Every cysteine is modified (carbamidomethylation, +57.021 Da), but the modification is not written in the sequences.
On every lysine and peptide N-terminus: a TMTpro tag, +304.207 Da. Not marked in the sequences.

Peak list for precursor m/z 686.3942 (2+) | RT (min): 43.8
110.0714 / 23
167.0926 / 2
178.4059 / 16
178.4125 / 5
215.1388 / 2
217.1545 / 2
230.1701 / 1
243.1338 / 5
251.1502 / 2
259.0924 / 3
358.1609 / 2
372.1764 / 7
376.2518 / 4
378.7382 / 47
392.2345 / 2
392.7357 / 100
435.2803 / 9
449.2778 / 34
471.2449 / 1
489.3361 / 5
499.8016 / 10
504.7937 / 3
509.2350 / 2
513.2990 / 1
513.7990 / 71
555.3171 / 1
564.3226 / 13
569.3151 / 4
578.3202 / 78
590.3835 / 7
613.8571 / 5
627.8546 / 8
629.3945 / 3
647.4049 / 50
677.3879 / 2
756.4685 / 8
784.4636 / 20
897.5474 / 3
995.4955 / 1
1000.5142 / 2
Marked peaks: 217.1545 [y2 +VV]; 376.2518 [b1 +A]; 489.3361 [b2 +L]; 590.3835 [b3 +T]; 647.4049 [b4 +G]; 784.4636 [b5 +H]; 392.7357 [b5++]; 897.5474 [b6 +L]; 449.2778 [b6++]; 513.7990 [b7++ +E]; 578.3202 [b8++ +E]; 627.8546 [b9++ +V]; 629.3945 [b4-H2O]; 504.7937 [b7-H2O++]; 569.3151 [b8-H2O++]; 756.4685 [a5]; 677.3879 [prec-H2O++]; 215.1388 [LT internal]; 243.1338 [LE internal]; 251.1502 [HL internal]; 259.0924 [EE internal]; 358.1609 [EEV internal]; 372.1764 [LEE internal]; 471.2449 [LEEV internal]; 509.2350 [HLEE internal]; 110.0714 [imm H]
Potential peptides: {"ALTGHLEEVV": "99%"}
Mods: only the fixed ones; Chemical formula: C55[13C]7H103N13[15N]2O19; Matched intensity: 79%; Bond coverage: 9 of 9; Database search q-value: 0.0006; Source protein: Annexin A1 (ANXA1, P04083); Position in protein: 99-108; Protein's organism: Homo sapiens; Neutral mass: 1370.774 Da; Peptide ends: one end was not made by the enzyme

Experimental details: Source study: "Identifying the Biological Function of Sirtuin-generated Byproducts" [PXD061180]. The origin of the sample is Homo sapiens. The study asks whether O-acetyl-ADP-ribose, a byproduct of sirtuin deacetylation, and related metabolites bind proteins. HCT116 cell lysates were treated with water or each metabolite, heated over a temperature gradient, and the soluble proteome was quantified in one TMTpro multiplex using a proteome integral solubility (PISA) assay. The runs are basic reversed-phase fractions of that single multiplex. Sample conditions: strain: HCT116; material: cell lysate; extract: soluble fraction after 48-58 °C heat gradient; multiplexed treatments: water control, O-acetyl-ADP-ribose, ADP-ribose, nicotinamide, NAD, AMP (1 mM each). Enzymatic digestion was performed using trypsin. The spectra come from Orbitrap Fusion Lumos, and fragmentation was by HCD.